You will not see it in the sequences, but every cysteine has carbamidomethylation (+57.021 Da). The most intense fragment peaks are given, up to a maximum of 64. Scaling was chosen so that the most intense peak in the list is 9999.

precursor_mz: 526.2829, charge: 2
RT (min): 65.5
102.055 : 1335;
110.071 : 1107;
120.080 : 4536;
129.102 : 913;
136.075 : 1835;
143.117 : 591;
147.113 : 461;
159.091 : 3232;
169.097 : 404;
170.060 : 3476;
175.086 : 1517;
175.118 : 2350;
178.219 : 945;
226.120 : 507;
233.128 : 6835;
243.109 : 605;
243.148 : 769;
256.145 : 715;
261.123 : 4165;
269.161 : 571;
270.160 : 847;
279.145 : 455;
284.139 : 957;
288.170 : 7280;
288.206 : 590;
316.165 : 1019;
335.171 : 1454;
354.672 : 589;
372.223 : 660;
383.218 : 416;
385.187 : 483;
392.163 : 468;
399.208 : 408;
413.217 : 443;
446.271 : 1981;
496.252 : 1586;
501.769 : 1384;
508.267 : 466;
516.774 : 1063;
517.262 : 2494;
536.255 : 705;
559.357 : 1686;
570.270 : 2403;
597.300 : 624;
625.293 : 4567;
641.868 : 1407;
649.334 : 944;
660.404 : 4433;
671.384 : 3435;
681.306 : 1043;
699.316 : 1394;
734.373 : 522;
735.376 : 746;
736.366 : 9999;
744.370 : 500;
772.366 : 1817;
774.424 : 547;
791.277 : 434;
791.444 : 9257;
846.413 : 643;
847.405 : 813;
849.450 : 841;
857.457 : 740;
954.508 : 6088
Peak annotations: y1 +R 175.118; y2 +L 288.206; y4 +GT 446.271; y5 +L 559.357; y6 +T 660.404; y7 +M 791.444; y8 +Y 954.508; b2 +PY 261.123; b3 +M 392.163; y3-NH3 372.223; y7-NH3 774.424; a2 233.128; imm Y 136.075
Candidate peptides:
#1 PYMTLGTLR | 0.99
Molecular formula: C47H78N12O13S
Theoretical neutral mass: 1050.5532 Da
Error: -1.9 ppm
Bond coverage: 7 of 8
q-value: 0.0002
Protein: ATP-binding cassette sub-family D member 3 (ABCD3, P28288)
Residues: 512-520
Precursor neutral mass: 1050.551 Da
Order not fixed by the main ion series: G6-T7

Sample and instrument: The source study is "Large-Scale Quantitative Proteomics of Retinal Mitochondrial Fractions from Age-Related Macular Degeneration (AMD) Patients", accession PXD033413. This sample is of Homo sapiens origin. Conditions of this sample: material: retinal pigment epithelium, organelle-enriched fraction; clinical group: no AMD (Minnesota Grading System stage 1). Peptides were produced with trypsin as the protease. Source instrument: Orbitrap Fusion Lumos.